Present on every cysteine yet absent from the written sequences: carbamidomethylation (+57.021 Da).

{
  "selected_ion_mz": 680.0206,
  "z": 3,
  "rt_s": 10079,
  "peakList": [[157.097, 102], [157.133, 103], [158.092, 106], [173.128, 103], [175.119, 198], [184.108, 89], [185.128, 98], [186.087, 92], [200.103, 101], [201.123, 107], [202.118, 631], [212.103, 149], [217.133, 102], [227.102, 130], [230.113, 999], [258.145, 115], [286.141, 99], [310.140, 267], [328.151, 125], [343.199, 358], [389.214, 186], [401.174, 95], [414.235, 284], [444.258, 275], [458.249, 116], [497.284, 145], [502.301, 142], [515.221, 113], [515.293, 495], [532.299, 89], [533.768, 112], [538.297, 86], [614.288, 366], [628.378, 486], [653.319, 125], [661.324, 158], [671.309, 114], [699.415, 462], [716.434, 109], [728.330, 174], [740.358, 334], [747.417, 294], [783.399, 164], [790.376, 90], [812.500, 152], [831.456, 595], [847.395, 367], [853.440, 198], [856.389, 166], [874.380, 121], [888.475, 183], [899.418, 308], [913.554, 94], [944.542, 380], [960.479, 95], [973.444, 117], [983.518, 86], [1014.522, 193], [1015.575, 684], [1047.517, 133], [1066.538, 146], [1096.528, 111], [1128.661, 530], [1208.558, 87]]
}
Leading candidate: ITHGPLQPFSIGEEIM[Oxidation]PR
Conf.: 90%
Elemental formula: C91H144N24O27S; Theoretical neutral mass: 2037.0353 Da; Mass error: +2.3 ppm; Share of listed intensity explained: 13%; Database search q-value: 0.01; Precursor neutral mass: 2037.040 Da; Order not shown by the fragments: I1-Q7, P8-F9, I15-P17
Labelled peaks: 847.395 is y(7), 747.417 is b(7), 175.119 is y(1), 783.399 is y(7)-CH4SO, 661.324 is y(5), 1047.517 is y(9), 158.092 is y(1)-NH3, 960.479 is y(8), 790.376 is y(6), 532.299 is y(4), 983.518 is y(9)-CH4SO

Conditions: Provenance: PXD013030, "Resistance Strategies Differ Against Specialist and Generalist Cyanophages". Sample conditions: organism: Synechococcus; treatment: uninfected. Enzyme used for proteolysis: trypsin. Acquisition: HCD on Q Exactive.